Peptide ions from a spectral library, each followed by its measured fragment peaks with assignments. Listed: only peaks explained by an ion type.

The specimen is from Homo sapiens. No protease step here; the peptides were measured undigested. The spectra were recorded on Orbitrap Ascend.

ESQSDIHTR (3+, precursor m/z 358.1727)
110.071	69	imm H
158.093	12	y1-NH3
175.119	100	y1
198.111	25	y3-H2O^2
199.072	22	b2-H2O
207.117	41	y3^2
276.167	58	y2
321.172	13	y5^2
364.690	32	y6^2
413.226	67	y3
420.204	57	y7-NH3^2
526.309	17	y4
728.367	15	y6
ID confidence: almost certain